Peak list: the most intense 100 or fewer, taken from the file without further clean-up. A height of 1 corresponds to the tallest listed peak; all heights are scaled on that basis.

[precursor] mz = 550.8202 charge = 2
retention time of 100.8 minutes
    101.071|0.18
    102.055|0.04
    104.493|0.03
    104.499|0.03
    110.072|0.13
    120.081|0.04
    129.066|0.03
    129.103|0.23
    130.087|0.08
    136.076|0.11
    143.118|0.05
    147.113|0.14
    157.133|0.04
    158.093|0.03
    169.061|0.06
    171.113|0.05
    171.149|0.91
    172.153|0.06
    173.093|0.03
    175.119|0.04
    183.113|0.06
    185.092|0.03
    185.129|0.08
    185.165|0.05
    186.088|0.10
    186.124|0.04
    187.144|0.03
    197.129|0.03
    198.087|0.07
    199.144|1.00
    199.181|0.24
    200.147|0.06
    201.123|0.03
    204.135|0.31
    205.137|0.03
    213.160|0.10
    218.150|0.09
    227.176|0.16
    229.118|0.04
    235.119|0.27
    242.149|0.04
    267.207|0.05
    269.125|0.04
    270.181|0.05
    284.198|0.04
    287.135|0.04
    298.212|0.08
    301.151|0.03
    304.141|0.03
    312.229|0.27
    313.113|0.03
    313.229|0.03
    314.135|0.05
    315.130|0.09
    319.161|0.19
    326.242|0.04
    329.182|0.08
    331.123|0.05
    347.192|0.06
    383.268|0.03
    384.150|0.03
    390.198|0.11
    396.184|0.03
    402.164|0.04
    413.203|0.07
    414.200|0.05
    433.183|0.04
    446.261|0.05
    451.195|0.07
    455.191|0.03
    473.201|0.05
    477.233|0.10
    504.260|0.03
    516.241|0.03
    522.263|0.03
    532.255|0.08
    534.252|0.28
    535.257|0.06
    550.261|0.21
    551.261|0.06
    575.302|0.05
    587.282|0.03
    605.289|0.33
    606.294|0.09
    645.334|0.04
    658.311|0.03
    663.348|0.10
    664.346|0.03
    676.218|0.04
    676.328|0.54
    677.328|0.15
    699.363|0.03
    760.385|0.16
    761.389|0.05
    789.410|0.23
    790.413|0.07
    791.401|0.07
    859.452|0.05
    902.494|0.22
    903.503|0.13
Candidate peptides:
1) VVLLAAGSADGK (prob. 0.99)
Modifications: none | Molecular formula: C48H85N13O16 | Calculated mass: 1099.6237 Da | Precursor error: +1.9 ppm | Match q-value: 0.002 | Protein: Alanine--tRNA ligase (alaS, Q7WHL6) | Protein positions: 799-810 | Cleavage: one end was not made by the enzyme
Assigned peaks: 101.071 = internal-AG-CO, 129.066 = internal-AG, 129.103 = y1-H2O, 130.087 = y1-NH3, 147.113 = y1, 157.133 = internal-LA-CO, 171.149 = a2, 172.153 = a2 13C, 185.129 = internal-LA, 185.165 = internal-VL-CO, 186.124 = y2-H2O, 199.144 = b2, 199.181 = internal-LL-CO, 200.147 = b2 13C, 204.135 = y2, 205.137 = y2 13C, 213.160 = internal-VL, 227.176 = internal-LL, 287.135 = internal-AAGS, 298.212 = internal-LLA, 301.151 = y3-H2O, 312.229 = b3, 313.229 = b3 13C, 319.161 = y3, 326.242 = internal-VLL, 331.123 = internal-GSAD, 390.198 = y4, 477.233 = y5, 516.241 = y6-H2O, 534.252 = y6, 535.257 = y6 13C, 587.282 = y7-H2O, 605.289 = y7, 606.294 = y7 13C, 658.311 = y8-H2O, 676.328 = y8, 677.328 = y8 13C, 789.410 = y9, 790.413 = y9 13C, 902.494 = y10, 903.503 = y10 13C

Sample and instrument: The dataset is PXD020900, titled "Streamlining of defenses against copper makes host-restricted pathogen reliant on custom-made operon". Origin (species): Bordetella bronchiseptica. The peptides come from proteins digested with trypsin. MS used: Q Exactive.